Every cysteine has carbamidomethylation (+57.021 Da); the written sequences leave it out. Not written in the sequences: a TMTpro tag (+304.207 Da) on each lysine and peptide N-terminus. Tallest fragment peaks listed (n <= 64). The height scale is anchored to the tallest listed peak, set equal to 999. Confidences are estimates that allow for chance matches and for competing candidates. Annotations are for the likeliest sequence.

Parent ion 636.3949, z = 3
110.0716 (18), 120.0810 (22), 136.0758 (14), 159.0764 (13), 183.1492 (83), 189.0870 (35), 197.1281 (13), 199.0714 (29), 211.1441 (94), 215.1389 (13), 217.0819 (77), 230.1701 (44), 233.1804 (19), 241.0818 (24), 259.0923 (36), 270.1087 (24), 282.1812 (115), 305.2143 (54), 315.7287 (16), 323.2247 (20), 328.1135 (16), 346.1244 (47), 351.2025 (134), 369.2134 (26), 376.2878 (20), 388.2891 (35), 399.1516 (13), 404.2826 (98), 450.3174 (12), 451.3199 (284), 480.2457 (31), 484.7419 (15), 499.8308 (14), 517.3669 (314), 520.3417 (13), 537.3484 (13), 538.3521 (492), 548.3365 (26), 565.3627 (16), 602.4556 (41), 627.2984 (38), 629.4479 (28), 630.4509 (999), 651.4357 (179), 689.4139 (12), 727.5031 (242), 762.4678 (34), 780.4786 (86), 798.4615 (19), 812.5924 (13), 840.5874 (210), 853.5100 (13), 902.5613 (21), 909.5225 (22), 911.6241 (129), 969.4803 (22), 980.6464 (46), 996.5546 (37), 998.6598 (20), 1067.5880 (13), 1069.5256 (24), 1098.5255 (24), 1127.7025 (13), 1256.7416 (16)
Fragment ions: 451.3199 is y1 +K | 538.3521 is y2 +S | 651.4357 is y3 +L | 780.4786 is y4 +E | 909.5225 is y5 +E | 996.5546 is y6 +S | 1067.5880 is y7 +A | 404.2826 is b1 +V | 517.3669 is b2 +L | 630.4509 is b3 +I | 727.5031 is b4 +P | 840.5874 is b5 +L | 911.6241 is b6 +A | 998.6598 is b7 +S | 1127.7025 is b8 +E | 1256.7416 is b9 +E | 520.3417 is y2-H2O | 762.4678 is y4-H2O | 980.6464 is b7-H2O | 376.2878 is a1 | 602.4556 is a3 | 812.5924 is a5 | 159.0764 is internal-AS | 183.1492 is internal-IP-CO | 189.0870 is internal-SE-CO | 199.0714 is internal-SE-H2O | 211.1441 is internal-IP | 217.0819 is internal-SE | 241.0818 is internal-EE-H2O | 259.0923 is internal-EE | 282.1812 is internal-PLA | 328.1135 is internal-SEE-H2O | 346.1244 is internal-SEE | 369.2134 is internal-PLAS | 627.2984 is internal-PLASEE | 305.2143 is tag ion
Sequences that fit: {"VLIPLASEELSK": "almost certain"}
Mods: only the fixed ones; Calculated monoisotopic mass: 1906.1636 Da; Error: -0.4 ppm; Explained intensity: 86%; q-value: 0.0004; Protein match: Extended synaptotagmin-2 (ESYT2, A0A9F2WCW8); Location: 691-702; Species: Python bivittatus; Measured neutral mass: 1906.163 Da

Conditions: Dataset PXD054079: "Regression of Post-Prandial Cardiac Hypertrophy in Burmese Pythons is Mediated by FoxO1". The biological material was derived from Python bivittatus. Experimental condition: material: heart ventricle tissue; mixed: pooled feeding timepoints (TMT multiplex). Cleavage enzyme: trypsin. For these measurements the instrument was Q Exactive HF-X. Processing: isotope clusters collapsed and converted to charge 1; other peaks left as measured.